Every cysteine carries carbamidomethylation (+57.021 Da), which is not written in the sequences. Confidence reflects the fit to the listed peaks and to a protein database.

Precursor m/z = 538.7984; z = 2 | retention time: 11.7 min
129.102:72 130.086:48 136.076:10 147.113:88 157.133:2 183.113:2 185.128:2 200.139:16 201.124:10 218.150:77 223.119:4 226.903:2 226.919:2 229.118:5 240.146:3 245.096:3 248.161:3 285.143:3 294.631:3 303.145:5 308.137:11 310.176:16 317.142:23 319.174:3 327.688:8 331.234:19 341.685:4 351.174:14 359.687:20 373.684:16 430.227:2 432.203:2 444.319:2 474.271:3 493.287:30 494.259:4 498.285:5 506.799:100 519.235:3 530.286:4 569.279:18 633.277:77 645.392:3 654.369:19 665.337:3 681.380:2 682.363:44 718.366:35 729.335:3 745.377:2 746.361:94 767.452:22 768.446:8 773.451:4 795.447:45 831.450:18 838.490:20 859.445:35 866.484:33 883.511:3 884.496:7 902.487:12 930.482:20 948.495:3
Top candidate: M[Oxidation]RQSNILAK
Certainty: high
Modifications: oxidation on M1 | Chemical formula: C44H81N15O14S | Bonds covered: 7 of 8 | Order not shown by the fragments: M1-R2
Assigned peaks: 129.102 y1-H2O; 130.086 y1-NH3; 147.113 y1; 157.133 internal LA-CO; 185.128 internal LA; 200.139 y2-H2O; 201.124 y2-NH3; 218.150 y2; 240.146 b2-CH4SO; 308.137 b5-H2O²⁺; 317.142 b5²⁺; 331.234 y3; 373.684 b6²⁺; 430.227 b7²⁺; 432.203 b3; 444.319 y4; 506.799 p-CH4SO²⁺; 519.235 b4; 530.286 p-NH3²⁺; 569.279 b5-CH4SO; 633.277 b5; 645.392 y6; 682.363 b6-CH4SO; 718.366 a6; 729.335 b6-NH3; 746.361 b6; 773.451 y7; 795.447 b7-CH4SO; 831.450 a7; 859.445 b7; 866.484 b8-CH4SO; 902.487 a8; 930.482 b8

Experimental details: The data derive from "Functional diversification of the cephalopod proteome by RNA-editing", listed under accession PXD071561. Sampled organism(s): Doryteuthis pealeii. For digestion, trypsin was used. Mass spectrometer Orbitrap Exploris 480, fragmentation HCD.